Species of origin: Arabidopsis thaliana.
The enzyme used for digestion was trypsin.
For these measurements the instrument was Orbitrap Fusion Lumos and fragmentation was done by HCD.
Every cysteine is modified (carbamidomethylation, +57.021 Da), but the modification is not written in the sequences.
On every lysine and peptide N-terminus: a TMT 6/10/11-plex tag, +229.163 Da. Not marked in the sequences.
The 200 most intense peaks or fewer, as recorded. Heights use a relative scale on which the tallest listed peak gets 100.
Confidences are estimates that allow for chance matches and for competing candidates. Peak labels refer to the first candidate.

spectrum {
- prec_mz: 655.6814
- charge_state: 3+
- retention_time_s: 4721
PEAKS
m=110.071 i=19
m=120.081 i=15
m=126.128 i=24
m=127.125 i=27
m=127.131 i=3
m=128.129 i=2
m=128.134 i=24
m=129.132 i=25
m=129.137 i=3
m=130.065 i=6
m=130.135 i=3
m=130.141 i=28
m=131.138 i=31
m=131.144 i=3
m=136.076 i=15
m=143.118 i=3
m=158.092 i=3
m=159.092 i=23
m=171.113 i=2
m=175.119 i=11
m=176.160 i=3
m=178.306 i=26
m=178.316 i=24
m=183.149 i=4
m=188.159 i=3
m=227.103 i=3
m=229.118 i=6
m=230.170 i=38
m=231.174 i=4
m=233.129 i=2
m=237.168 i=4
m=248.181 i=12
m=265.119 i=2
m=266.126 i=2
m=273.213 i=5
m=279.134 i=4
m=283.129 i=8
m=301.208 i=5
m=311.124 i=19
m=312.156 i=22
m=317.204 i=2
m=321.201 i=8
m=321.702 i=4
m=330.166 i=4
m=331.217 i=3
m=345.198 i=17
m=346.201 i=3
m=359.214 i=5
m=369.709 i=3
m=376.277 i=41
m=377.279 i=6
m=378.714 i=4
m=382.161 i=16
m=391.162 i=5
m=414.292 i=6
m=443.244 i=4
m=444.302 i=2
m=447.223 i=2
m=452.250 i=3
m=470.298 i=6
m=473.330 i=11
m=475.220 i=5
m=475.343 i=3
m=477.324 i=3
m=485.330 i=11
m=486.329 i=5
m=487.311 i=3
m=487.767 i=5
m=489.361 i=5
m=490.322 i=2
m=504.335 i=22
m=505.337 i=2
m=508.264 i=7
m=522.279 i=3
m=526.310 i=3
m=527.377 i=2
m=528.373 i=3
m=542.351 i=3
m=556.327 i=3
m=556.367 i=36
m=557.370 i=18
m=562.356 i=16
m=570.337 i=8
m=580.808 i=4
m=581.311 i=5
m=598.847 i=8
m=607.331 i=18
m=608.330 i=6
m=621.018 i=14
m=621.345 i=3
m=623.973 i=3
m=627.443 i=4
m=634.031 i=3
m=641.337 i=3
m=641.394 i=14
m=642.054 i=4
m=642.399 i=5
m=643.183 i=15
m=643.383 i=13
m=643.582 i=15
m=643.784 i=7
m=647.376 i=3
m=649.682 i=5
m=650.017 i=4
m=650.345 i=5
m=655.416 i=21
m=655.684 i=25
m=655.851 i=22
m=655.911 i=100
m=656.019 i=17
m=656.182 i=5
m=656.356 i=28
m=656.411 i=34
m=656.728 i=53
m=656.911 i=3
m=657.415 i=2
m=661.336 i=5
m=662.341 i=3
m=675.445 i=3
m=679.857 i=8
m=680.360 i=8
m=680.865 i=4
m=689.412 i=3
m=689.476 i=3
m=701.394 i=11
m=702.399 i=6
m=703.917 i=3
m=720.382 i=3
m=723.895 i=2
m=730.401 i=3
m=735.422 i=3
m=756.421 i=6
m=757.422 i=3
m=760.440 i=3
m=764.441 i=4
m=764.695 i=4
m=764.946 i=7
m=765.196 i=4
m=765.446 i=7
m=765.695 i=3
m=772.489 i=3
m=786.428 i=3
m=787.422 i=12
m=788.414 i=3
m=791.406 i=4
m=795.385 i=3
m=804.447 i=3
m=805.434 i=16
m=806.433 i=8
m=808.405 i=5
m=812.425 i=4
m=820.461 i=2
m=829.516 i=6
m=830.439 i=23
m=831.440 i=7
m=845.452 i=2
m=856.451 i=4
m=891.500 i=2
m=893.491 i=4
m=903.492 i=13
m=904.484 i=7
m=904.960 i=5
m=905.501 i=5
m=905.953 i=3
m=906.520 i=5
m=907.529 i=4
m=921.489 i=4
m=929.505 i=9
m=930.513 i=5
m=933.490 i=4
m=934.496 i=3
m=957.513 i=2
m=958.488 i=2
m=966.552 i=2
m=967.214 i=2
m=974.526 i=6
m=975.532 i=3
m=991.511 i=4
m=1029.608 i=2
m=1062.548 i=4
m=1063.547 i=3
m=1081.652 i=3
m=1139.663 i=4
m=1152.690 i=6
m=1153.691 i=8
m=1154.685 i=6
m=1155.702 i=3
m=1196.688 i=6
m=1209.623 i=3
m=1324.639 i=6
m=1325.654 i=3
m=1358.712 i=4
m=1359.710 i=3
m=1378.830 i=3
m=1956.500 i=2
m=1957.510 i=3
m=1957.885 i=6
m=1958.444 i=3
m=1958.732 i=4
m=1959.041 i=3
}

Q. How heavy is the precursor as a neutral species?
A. Taking the proton mass 1.00728 off the m/z and then multiplying by 3 gives 1964.022 Da.

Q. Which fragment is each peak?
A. imm H at 110.071; imm F at 120.081; tag reporter at 126.128; tag reporter at 127.125; tag reporter at 127.131; tag reporter at 128.129; tag reporter at 128.134; tag reporter at 129.132; tag reporter at 129.137; tag reporter at 130.135; tag reporter at 130.141; tag reporter at 131.138; tag reporter at 131.144; imm Y at 136.076; imm W at 159.092; intact tag at 230.170; intact tag isotope at 231.174; a1 at 317.204; y3++ at 321.201; y3++ isotope at 321.702; b1 at 345.198; b1 isotope at 346.201; y4-H2O++ at 369.709; y1 at 376.277; y1 isotope at 377.279; y4++ at 378.714; y5-H2O++ at 443.244; y5++ at 452.250; y2-NH3 at 487.311; y6++ at 487.767; y2 at 504.335; y2 isotope at 505.337; b2 at 508.264; y7++ at 580.808; y7++ isotope at 581.311; b3 at 607.331; b3 isotope at 608.330; y3 at 641.394; y3 isotope at 642.399; precursor-H2O+++ at 649.682; precursor-H2O+++ isotope at 650.017; precursor+++ at 655.684; precursor+++ isotope at 656.019; precursor+++ 2nd isotope at 656.356; y9++ at 679.857; y9++ isotope at 680.360; y9++ 2nd isotope at 680.865; y10-H2O++ at 720.382; y4 at 756.421; y4 isotope at 757.422; b5-H2O at 787.422; b11++ at 795.385; b5 at 805.434; b5 isotope at 806.433; y5 at 903.492; y6 at 974.526; y6 isotope at 975.532; b6 at 991.511; b7 at 1062.548; b7 isotope at 1063.547; b8 at 1209.623; b9 at 1324.639; b9 isotope at 1325.654; y9 at 1358.712; y9 isotope at 1359.710

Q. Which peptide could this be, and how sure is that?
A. N[+0.9840]YVPTWAFDHQK, 99%